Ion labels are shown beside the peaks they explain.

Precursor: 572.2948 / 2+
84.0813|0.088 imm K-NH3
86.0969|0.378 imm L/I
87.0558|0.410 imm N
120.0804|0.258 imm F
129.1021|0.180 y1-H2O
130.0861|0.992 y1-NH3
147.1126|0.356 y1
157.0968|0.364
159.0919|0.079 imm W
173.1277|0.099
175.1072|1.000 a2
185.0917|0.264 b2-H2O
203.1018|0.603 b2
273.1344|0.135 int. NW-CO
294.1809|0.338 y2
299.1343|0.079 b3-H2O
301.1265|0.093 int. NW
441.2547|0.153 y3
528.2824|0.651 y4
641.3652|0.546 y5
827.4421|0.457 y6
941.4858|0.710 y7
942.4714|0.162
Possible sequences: {"TTNWLSFFK": "99%"}
Elemental formula: C56H78N12O14
Precursor mass error: -0.9 ppm
Matched intensity: 93%
Precursor neutral mass: 1142.575 Da
Residues the ladder does not order: none

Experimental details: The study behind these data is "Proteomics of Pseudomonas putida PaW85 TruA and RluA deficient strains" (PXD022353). The sample was sourced from Pseudomonas putida KT2440. Experimental condition: strain: PaW85 (KT2440 isogenic); material: whole cells; genotype: wild type; medium: M9 glucose + casamino acids; time: mid-log phase. Protease used: trypsin. Note that the instrument was LTQ Orbitrap XL.